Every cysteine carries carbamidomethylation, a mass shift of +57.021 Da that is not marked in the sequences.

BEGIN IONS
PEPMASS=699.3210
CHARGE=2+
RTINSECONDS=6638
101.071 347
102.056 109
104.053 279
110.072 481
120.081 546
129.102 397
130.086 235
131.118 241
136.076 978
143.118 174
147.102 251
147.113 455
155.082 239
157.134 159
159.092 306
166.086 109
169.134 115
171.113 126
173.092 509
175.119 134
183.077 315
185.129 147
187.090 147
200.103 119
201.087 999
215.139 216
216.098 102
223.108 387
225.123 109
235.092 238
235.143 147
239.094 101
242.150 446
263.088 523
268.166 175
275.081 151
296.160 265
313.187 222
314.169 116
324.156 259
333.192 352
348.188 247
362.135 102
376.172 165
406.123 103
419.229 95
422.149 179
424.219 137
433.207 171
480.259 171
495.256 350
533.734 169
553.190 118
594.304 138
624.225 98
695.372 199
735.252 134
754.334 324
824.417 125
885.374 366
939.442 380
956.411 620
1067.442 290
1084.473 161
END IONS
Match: EALQAMCNFWK
Reliability: 99%
Mods: only the fixed ones | Mass error: +0.5 ppm | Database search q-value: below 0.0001 | Measured neutral mass: 1396.627 Da
Fragment annotation: 201.087: b2, 956.411: y7, 120.081: imm(F), 173.092: a2, 147.113: y1, 242.150: internal LQ, 129.102: y1-H2O, 885.374: y6, 333.192: y2, 495.256: b5-H2O, 101.071: imm(Q), 754.334: y5, 183.077: b2-H2O, 159.092: imm(W), 1067.442: y8-NH3, 104.053: imm(M), 296.160: b3-H2O, 130.086: y1-NH3, 313.187: internal ALQ, 422.149: internal CNF, 480.259: y3, 1084.473: y8, 157.134: internal AL-CO, 275.081: internal CN, 185.129: internal AL, 594.304: y4, 424.219: b4-H2O, 200.103: internal QA, 553.190: internal MCNF, 314.169: b3, 102.056: a1, 406.123: internal MCN

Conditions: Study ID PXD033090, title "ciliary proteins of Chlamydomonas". Organism of origin: Chlamydomonas reinhardtii. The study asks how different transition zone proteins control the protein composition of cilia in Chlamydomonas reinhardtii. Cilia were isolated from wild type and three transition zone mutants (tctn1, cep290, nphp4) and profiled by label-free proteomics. Experimental condition: strain: 21gr (CC-1690, mt+); genotype: wild type; material: cilia. Protein digestion was performed with trypsin. The instrument was Q Exactive HF, and the fragmentation method was HCD.